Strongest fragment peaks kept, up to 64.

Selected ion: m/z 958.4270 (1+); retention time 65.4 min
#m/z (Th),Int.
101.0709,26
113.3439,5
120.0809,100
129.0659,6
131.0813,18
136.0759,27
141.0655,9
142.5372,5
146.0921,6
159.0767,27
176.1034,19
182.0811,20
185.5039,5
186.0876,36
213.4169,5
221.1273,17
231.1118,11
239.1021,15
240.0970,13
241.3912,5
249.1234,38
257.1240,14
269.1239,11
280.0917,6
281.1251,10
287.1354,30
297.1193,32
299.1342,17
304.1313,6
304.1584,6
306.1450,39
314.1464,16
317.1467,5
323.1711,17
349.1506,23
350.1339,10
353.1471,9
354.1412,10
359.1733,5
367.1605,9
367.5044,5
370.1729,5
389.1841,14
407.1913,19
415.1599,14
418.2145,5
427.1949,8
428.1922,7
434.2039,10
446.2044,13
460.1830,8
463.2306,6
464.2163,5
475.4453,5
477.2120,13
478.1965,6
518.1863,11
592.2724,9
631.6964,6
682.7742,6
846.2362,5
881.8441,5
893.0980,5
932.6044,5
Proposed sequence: SAFTGQQGY
Confidence in the match: high, 99%
Share of listed intensity explained: 51%
Bonds covered: 7 of 8
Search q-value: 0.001
Protein: Store-operated calcium entry-associated regulatory factor (SARAF, Q96BY9)
Protein's organism: Homo sapiens
Observed mass: 957.420 Da
Order taken from the database: S1-A2
Marked peaks:
m/z 101.07: imm Q
m/z 120.08: imm F
m/z 131.08: a2
m/z 136.08: imm Y
m/z 159.08: b2
m/z 182.08: y1
m/z 239.10: y2
m/z 269.12: internal TGQ-18
m/z 287.14: internal TGQ
m/z 306.15: b3
m/z 314.15: internal GQQ
m/z 349.15: y3-18
m/z 367.16: y3
m/z 389.18: b4-18
m/z 407.19: b4
m/z 434.20: internal FTGQ
m/z 446.20: b5-18
m/z 464.22: b5
m/z 477.21: y4-18
m/z 478.20: y4-17
m/z 592.27: b6

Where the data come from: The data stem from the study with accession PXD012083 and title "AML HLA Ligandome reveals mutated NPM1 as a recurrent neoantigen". The sample originates from Homo sapiens. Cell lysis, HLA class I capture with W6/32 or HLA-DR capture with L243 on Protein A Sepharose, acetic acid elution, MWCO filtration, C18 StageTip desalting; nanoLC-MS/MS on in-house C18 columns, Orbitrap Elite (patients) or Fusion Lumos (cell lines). The sample: material: peripheral blood mononuclear cells; clinical group: acute myeloid leukemia; extract: HLA-bound peptides (immunoprecipitation). The spectra come from peptides that were not subjected to protease digestion. The method of fragmentation was HCD.